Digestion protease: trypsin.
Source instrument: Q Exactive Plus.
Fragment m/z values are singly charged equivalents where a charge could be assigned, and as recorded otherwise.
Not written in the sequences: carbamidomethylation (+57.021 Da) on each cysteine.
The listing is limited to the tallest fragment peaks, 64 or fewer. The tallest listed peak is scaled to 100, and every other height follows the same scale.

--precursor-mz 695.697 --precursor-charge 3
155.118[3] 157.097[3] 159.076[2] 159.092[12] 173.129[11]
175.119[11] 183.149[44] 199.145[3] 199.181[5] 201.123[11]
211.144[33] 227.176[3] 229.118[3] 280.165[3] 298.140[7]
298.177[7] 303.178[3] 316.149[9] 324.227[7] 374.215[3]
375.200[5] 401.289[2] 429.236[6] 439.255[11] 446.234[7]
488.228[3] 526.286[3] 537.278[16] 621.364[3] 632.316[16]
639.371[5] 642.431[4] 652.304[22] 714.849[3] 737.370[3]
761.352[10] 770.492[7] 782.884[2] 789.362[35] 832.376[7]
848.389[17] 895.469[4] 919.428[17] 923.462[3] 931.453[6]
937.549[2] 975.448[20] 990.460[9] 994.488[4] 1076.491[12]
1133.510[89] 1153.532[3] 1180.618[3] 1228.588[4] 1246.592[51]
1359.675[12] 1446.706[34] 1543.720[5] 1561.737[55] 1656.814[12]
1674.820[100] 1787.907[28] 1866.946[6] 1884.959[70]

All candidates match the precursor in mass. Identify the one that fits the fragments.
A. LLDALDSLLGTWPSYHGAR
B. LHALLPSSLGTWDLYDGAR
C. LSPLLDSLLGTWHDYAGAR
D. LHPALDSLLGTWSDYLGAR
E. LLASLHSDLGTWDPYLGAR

C, i.e. LSPLLDSLLGTWHDYAGAR.

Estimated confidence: very high
Peak assignments:
- 175.119: y1
- 303.178: y3
- 374.215: y4
- 537.278: y5
- 652.304: y6
- 789.362: y7
- 975.448: y8
- 488.228: y8²⁺
- 1076.491: y9
- 1133.510: y10
- 1246.592: y11
- 1359.675: y12
- 1446.706: y13
- 1561.737: y14
- 1674.820: y15
- 1787.907: y16
- 1884.959: y17
- 201.123: b2
- 298.177: b3
- 639.371: b6
- 1228.588: y11-H2O
- 714.849: y13-H2O²⁺
- 1543.720: y14-H2O
- 1656.814: y15-H2O
- 1866.946: y17-H2O
- 280.165: b3-H2O
- 621.364: b6-H2O
- 173.129: a2
- 159.076: internal GT
- 183.149: internal PL-CO
- 199.181: internal LL-CO
- 211.144: internal PL
- 227.176: internal LL
- 229.118: internal LD
- 298.140: internal LDS-H2O
- 316.149: internal LDS
- 324.227: internal PLL
- 429.236: internal LLDS
- 439.255: internal PLLD
- 526.286: internal PLLDS
- 159.092: imm. W